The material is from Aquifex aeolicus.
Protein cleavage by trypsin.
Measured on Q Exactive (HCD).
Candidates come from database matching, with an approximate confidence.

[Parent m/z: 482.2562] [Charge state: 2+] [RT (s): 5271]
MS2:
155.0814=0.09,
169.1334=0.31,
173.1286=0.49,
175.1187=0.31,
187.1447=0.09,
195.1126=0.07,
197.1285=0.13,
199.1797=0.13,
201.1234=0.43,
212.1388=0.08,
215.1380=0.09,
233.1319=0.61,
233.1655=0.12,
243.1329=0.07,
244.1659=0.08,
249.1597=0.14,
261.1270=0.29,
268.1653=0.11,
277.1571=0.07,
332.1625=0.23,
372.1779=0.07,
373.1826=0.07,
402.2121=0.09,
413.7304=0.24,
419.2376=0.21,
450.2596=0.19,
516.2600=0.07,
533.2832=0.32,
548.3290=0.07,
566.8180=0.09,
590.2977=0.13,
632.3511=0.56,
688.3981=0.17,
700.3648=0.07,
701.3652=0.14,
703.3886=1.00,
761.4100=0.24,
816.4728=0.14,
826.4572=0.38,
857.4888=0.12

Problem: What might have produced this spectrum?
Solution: M(ox)LAVNPFR 99%

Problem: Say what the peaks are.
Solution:
* 703.3886 = y6
* 233.1319 = a2
* 632.3511 = y5
* 533.2832 = y4
* 175.1187 = y1
* 261.1270 = b2
* 332.1625 = b3
* 419.2376 = y3
* 450.2596 = p-CH4SO^2+
* 816.4728 = y7
* 197.1285 = b2-CH4SO
* 268.1653 = b3-CH4SO
* 402.2121 = y3-NH3
* 516.2600 = y4-NH3

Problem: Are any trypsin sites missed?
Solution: There are none.

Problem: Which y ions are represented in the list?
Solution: y1, y3, y4, y5, y6 and y7.